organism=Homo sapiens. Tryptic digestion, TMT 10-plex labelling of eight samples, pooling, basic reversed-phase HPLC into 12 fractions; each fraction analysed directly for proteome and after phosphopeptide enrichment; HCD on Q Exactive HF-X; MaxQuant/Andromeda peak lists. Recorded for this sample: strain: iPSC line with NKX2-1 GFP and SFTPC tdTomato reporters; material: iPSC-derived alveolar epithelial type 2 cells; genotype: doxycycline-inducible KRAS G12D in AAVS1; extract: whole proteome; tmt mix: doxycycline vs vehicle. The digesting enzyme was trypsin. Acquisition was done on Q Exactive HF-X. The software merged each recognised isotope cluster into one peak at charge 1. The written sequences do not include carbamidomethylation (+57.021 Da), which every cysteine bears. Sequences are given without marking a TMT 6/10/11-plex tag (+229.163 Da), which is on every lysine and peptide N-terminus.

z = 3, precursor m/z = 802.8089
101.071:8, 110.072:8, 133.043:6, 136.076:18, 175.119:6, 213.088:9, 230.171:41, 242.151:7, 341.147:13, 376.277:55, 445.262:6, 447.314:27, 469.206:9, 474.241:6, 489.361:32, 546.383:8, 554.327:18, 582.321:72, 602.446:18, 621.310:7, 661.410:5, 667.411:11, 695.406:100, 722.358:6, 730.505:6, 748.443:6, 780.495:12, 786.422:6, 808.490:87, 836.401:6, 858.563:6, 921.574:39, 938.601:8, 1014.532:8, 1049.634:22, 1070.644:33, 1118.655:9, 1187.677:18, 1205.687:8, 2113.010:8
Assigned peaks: {"376.277": "y1", "489.361": "y2", "602.446": "y3", "730.505": "y4", "858.563": "y5", "1070.644": "y7", "445.262": "b2", "582.321": "b3", "695.406": "b4", "808.490": "b5", "921.574": "b6", "1049.634": "b7", "1118.655": "b8-18", "1205.687": "b9-18", "554.327": "a3", "667.411": "a4", "780.495": "a5", "213.088": "int. PD", "242.151": "int. LQ", "341.147": "int. PDQ", "469.206": "int. PDQQ", "101.071": "imm. Q", "110.072": "imm. H", "230.171": "tag ion"}
Proposed sequence: QSHLLLQSSIPDQQLLK
ID confidence: near certain
Modifications: only the fixed ones
Molecular formula: C102[13C]8H186N26[15N]2O31
Monoisotopic mass: 2405.4048 Da
Intensity explained: 81%
Cleavages seen: 12 of 16
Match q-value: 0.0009
Protein: Shootin-1 (SHTN1, A0MZ66)
Protein positions: 248-264
Taxon: Homo sapiens
Observed mass: 2405.405 Da
Stretches of unproven order: Q1-S2, S8-I10, P11-D12